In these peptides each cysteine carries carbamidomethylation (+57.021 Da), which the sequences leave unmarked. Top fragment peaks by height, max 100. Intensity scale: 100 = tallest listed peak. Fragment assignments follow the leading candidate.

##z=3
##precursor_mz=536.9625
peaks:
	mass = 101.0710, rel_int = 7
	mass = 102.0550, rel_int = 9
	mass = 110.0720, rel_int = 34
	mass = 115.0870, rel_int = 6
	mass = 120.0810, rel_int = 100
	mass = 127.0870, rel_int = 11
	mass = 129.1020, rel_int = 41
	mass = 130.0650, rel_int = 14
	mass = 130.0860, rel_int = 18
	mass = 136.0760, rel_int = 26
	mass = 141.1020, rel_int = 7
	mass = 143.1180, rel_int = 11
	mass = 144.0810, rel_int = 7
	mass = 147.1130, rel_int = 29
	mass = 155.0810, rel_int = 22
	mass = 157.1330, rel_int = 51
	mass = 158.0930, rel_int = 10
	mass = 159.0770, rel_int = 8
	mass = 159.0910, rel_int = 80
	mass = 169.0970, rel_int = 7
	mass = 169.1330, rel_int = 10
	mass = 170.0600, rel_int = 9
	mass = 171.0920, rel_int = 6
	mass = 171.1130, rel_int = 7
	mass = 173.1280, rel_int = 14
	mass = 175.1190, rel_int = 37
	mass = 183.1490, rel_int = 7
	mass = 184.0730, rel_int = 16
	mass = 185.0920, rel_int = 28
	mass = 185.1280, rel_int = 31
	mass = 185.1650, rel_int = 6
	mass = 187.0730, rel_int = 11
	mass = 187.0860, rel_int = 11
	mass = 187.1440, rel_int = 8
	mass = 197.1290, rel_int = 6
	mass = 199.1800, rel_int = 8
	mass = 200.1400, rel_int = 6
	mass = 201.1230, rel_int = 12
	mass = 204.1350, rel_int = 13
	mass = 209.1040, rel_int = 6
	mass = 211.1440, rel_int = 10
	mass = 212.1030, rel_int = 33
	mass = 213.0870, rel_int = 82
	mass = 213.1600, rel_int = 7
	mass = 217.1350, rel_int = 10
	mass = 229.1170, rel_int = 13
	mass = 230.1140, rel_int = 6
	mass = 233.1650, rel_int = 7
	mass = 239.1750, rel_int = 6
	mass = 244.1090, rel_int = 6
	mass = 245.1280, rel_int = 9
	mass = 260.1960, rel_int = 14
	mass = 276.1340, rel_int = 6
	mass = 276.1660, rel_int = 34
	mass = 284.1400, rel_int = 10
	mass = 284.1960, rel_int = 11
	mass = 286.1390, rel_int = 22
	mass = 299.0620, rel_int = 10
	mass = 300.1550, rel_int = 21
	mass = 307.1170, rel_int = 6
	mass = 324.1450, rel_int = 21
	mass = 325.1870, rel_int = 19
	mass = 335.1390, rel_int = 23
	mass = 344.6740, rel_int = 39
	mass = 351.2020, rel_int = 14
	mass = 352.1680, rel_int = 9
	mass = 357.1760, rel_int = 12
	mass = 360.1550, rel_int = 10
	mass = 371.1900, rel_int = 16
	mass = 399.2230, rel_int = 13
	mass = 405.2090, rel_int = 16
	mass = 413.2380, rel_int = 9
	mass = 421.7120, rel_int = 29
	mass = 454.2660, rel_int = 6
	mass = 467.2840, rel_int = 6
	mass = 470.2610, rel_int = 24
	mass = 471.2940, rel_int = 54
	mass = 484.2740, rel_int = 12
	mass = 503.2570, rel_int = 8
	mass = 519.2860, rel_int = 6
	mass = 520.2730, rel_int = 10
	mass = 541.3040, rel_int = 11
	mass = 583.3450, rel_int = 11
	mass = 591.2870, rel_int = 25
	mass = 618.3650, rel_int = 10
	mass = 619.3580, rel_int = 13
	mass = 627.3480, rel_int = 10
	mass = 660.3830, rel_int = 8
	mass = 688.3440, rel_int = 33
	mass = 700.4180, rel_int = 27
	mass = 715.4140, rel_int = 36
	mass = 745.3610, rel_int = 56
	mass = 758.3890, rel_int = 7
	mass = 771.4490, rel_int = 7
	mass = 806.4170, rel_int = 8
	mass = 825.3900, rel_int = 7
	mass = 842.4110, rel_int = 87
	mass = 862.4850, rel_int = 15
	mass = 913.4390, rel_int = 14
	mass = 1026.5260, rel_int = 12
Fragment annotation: 175.12: y(1) +R; 276.17: y(2) +T; 405.21: y(3) +E; 591.29: y(4) +W; 688.34: y(5) +P; 344.67: y(5)++; 745.36: y(6) +G; 842.41: y(7) +P; 421.71: y(7)++; 913.44: y(8) +A; 1026.53: y(9) +L; 185.13: b(2) +AL; 413.24: b(4) +ID; 484.27: b(5) +A; 583.35: b(6) +V; 158.09: y(1)-NH3; 825.39: y(7)-NH3; 157.13: a(2); 284.20: int AVL; 286.14: int DAV; 300.16: int IDA; 399.22: int IDAV; 102.06: imm E; 159.09: imm W
Ranked matches:
1) ALIDAVLAPGPWETR (confident)
Chemical formula: C74H117N19O21
Theoretical neutral mass: 1607.8671 Da
Backbone bonds with an ion: 12 of 14
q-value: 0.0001
Source protein: Chromosome segregation protein Cse1 (NCU04104, Q1K6V2)
Protein's organism: Neurospora crassa
Observed mass: 1607.866 Da
Stretches of unproven order: A1-L2, I3-D4

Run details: Species of origin: Neurospora crassa. Peptides were generated by digestion with trypsin. Source instrument: Q Exactive.